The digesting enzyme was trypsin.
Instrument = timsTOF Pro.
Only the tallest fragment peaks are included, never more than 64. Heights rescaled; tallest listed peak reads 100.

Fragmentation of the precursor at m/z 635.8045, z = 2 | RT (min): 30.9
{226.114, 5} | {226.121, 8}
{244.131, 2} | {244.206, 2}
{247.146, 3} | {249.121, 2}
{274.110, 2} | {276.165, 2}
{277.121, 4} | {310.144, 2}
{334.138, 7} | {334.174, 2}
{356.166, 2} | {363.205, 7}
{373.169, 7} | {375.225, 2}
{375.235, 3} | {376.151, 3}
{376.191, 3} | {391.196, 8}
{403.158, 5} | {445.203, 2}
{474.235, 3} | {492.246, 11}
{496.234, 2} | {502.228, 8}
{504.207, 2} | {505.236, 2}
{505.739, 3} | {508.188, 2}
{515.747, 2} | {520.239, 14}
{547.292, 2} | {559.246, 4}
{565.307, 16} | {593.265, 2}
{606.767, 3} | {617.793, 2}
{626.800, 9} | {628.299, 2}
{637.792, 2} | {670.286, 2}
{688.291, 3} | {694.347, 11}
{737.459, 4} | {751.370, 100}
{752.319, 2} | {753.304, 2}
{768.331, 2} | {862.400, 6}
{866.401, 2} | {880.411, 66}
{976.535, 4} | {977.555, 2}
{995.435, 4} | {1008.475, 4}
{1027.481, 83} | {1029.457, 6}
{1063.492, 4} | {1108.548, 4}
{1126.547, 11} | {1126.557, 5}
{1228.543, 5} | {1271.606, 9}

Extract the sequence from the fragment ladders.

Precursor neutral mass is 1269.594 Da (m/z 635.8045, charge state 2+).

Starting from water plus a proton (19.018), the y series reads from the C-terminus:
y2 276.165: +257.147 = possibly E + K, or R + T (order not shown)
y3 375.235: +99.070 = V
y4 565.307: +190.072 = W(+3.99)
y5 694.347: +129.040 = E
y6 751.370: +57.023 = G
y7 880.411: +129.041 = E
y8 1027.481: +147.070 = F
y9 1126.557: +99.076 = V
Last y ion to MH+: 144.04 = possibly G + S (order not shown)

b ions read from the N-terminal end; the starting point is a proton (1.007):
b 244.131: +243.124 = possibly D + K, or R + S (order not shown)
b 391.196: +147.065 = F
b 520.239: +129.043 = E
b 995.435: +475.196 = an unread stretch
What remains between the final b ion and the whole peptide (MH+, less water)? 257.16 = possibly E + K, or R + T (order not shown)

Partial sequence: [144.04]VFEGEW(+3.99)V[257.147].

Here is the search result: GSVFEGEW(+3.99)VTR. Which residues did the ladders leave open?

144.04: GS, 144.053 by calculation
257.147: TR, 257.149 by calculation
The whole peptide comes to 1269.599 Da, against 1269.594 measured.

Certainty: 0.90
Peak labels: 276.165 y2, 375.235 y3, 565.307 y4, 694.347 y5, 751.370 y6, 376.191 y6^2, 880.411 y7, 1027.481 y8, 1126.557 y9, 244.131 b3, 391.196 b4, 520.239 b5, 995.435 b9, 547.292 y4-H2O, 862.400 y7-H2O, 505.236 y8-H2O^2, 505.739 y8-NH3^2, 1108.548 y9-H2O, 226.121 b3-H2O, 502.228 b5-H2O, 559.246 b6-H2O, 688.291 b7-H2O, 363.205 a4, 492.246 a5, 626.800 p-H2O^2, 334.138 int(FEG), 334.174 int(SVF)